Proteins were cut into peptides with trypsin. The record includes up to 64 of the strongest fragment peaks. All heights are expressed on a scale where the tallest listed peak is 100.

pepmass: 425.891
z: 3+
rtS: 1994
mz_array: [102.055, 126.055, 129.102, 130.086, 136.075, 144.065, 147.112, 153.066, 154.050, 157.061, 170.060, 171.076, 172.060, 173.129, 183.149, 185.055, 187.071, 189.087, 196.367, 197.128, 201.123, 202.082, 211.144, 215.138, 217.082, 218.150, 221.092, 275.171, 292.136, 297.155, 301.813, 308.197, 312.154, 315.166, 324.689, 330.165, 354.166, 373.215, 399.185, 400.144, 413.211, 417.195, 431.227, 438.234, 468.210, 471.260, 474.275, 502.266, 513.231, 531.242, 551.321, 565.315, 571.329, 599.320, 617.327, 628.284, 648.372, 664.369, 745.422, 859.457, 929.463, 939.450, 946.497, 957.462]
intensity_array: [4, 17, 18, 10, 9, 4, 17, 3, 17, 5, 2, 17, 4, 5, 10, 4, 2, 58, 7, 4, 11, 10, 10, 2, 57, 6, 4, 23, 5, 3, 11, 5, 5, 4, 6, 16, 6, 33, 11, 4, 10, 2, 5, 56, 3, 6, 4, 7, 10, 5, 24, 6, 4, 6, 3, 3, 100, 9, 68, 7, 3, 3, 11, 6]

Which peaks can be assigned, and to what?
- y1 +K, 147.112
- y2 +A, 218.150
- y3 +G, 275.171
- y4 +Y, 438.234
- y5 +I, 551.321
- y6 +P, 648.372
- y6^2+, 324.689
- y7 +P, 745.422
- y7^2+, 373.215
- y9 +SN, 946.497
- b2 +SE, 217.082
- b3 +I, 330.165
- b4 +S, 417.195
- b5 +N, 531.242
- y1-18, 129.102
- y1-17, 130.086
- y2-17, 201.123
- y9-17, 929.463
- b3-18, 312.154
- b4-18, 399.185
- b5-18, 513.231
- a2, 189.087
- internal-PI-28, 183.149
- internal-SN, 202.082
- internal-PI, 211.144
- internal-YG, 221.092
- internal-ISN-18, 297.155
- internal-PPI, 308.197
- internal-ISN, 315.166
- internal-PIYG, 431.227
- internal-PPIY, 471.260
- internal-PIYGA, 502.266
- internal-PPIYGA, 599.320
- immonium E, 102.055
- immonium Y, 136.075

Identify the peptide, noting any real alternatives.
SEISNPPIYGAK (99%)

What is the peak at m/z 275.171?
The peak at m/z 275.171 comes from y3, that is, the last 3 residues (GAK), charge 1+.